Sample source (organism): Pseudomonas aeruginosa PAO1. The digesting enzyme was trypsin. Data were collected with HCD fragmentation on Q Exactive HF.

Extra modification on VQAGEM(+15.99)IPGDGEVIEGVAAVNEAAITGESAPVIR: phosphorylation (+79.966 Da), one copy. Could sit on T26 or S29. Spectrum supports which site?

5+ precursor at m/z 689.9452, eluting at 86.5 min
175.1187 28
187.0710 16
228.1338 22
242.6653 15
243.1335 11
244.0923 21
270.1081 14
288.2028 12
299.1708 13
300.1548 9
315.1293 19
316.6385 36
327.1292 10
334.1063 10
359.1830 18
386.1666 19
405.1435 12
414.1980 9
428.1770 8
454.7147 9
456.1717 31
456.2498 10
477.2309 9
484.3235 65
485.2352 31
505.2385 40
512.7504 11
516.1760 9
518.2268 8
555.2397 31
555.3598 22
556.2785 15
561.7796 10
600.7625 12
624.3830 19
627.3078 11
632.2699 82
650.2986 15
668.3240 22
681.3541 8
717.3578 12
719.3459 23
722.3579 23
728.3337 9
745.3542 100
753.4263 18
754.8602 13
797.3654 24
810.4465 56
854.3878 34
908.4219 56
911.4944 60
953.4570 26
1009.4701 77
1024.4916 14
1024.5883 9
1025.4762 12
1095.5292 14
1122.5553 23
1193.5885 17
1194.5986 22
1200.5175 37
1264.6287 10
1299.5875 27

The site turns out to be S29: VQAGEM(+15.99)IPGDGEVIEGVAAVNEAAITGES(+79.97)APVIR. Placement on S29 fits y(8)²⁺ at 454.7147, y(6) at 722.3579 and y(8) at 908.4219; placement on T26 does not.

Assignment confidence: highly likely, 90%
Assigned peaks:
745.3542,b(7)
632.2699,b(6)
1009.4701,y(9)
484.3235,y(4)
911.4944,y(9)-H3PO4
810.4465,y(8)-H3PO4
908.4219,y(8)
505.2385,y(9)²⁺
1200.5175,b(12)
485.2352,b(5)
456.1717,PGDGE internal
555.2397,PGDGEV internal
175.1187,y(1)
1299.5875,b(13)
1122.5553,y(10)
722.3579,y(6)
1194.5986,y(11) 13C
228.1338,b(2)
555.3598,y(5)
244.0923,NE internal
386.1666,QAGE internal
624.3830,y(6)-H3PO4
315.1293,NEA internal
753.4263,y(7)-H3PO4
1193.5885,y(11)
187.0710,GE internal
242.6653,y(4)²⁺
270.1081,PGD internal
299.1708,b(3)
405.1435,AGEM(+15.99) internal
288.2028,y(2)
717.3578,a(7)
243.1335,IE internal
561.7796,y(10)²⁺
456.2498,y(9)-H3PO4²⁺
1264.6287,y(12)
327.1292,PGDG internal
334.1063,GEM(+15.99) internal
414.1980,AVNE internal
454.7147,y(8)²⁺
300.1548,IEG internal
728.3337,b(7)-NH3
681.3541,b(7)-CH4SO